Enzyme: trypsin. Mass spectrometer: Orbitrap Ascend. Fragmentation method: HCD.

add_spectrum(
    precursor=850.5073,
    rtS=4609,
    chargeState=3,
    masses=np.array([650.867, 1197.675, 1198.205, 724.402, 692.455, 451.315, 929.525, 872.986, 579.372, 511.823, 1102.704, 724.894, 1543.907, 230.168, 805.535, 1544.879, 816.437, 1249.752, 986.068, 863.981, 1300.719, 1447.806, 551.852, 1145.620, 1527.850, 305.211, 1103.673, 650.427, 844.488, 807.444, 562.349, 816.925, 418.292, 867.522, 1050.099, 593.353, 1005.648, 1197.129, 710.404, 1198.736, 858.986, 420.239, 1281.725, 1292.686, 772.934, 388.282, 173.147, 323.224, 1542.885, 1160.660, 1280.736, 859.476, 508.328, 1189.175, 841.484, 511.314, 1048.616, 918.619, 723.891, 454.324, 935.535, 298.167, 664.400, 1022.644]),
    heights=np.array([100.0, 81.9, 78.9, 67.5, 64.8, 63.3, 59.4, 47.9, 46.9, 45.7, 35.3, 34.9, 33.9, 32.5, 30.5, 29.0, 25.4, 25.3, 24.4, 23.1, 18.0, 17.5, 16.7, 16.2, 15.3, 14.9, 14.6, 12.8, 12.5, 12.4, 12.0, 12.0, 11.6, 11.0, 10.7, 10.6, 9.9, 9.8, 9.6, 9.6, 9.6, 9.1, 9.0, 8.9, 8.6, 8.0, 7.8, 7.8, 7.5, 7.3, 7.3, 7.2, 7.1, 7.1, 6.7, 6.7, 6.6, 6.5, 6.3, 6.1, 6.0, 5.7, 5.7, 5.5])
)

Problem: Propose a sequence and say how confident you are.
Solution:
1. [TMTpro]-K[TMTpro]GIDYDFPSLILQK[TMTpro]	confident, 99%

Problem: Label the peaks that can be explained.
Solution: 305.21 [intact tag], 451.32 [y1], 511.82 [b4^2], 551.85 [y7^2], 562.35 [y2-17], 579.37 [y2], 593.35 [b5^2], 650.87 [b6^2], 692.46 [y3], 724.40 [b7^2], 772.93 [b8^2], 805.54 [y4], 807.44 [b9-18^2], 816.44 [b9^2], 844.49 [p-18^3], 863.98 [b10-18^2], 872.99 [b10^2], 918.62 [y5], 929.53 [b11^2], 986.07 [b12^2], 1005.65 [y6], 1022.64 [b4], 1050.10 [b13^2], 1102.70 [y7], 1249.75 [y8], 1300.72 [b6], 1447.81 [b7], 1527.85 [y10], 1544.88 [b8]

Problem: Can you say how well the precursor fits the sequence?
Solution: With a calculated m/z of 850.5102, the error comes to -3.4 ppm.